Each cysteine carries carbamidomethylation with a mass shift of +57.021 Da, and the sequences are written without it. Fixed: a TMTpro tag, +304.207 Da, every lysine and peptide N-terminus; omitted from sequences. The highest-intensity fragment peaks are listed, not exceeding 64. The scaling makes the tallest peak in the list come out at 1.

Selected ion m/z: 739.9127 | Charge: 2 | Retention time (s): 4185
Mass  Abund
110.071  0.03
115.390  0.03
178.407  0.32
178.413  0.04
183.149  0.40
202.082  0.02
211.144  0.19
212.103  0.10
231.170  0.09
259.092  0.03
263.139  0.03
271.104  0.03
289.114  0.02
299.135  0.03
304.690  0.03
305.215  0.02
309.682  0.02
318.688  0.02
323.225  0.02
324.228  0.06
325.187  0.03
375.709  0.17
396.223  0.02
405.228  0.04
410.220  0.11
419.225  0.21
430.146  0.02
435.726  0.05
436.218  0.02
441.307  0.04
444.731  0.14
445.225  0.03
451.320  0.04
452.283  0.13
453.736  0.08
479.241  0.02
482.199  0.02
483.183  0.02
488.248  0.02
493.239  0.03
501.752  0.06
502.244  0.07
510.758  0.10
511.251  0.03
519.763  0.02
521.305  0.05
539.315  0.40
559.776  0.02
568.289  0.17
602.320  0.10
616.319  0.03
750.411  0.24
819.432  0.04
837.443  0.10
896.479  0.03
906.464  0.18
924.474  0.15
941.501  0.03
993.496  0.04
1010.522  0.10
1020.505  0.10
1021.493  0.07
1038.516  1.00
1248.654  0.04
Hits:
1) FSPNSSNPIIV (prob. 0.99)
PTMs: only the fixed ones; Formula: C61[13C]7H108N14[15N]2O20; Monoisotopic mass: 1477.8101 Da; Matched intensity: 61%; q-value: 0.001; Protein match: Small ribosomal subunit protein RACK1 (RACK1, P63244); Protein positions: 156-166; Termini: one end was not made by the enzyme; Order taken from the database: P3-N4, P8-I9, I10-V11
Labelled peaks:
- b7, 1038.516
- b2, 539.315
- internal PI-CO, 183.149
- b4, 750.411
- internal PI, 211.144
- b6-H2O, 906.464
- b6, 924.474
- b1, 452.283
- b5, 837.443
- b7-H2O, 1020.505
- internal PN, 212.103
- y10-NH3, 1010.522
- y2, 231.170
- b7-NH3, 1021.493
- internal PII, 324.228
- b2-H2O, 521.305
- y4, 441.307
- b5-H2O, 819.432
- b9, 1248.654
- internal NPI, 325.187
- internal SPN, 299.135
- a6, 896.479
- internal NSS-H2O, 271.104
- internal NSS, 289.114
- internal NS, 202.082
- tag ion, 305.215

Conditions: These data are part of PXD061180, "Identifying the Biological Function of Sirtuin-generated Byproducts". Sampled organism(s): Homo sapiens. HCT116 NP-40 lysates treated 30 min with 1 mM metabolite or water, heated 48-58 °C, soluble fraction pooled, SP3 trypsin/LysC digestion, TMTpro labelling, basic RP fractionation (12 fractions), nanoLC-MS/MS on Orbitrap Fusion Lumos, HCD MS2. Conditions of this sample: strain: HCT116; material: cell lysate; extract: soluble fraction after 48-58 °C heat gradient; multiplexed treatments: water control, O-acetyl-ADP-ribose, ADP-ribose, nicotinamide, NAD, AMP (1 mM each). The protein sample was treated with trypsin for digestion. The peptide ions were fragmented by HCD; the mass spectrometer was Orbitrap Fusion Lumos.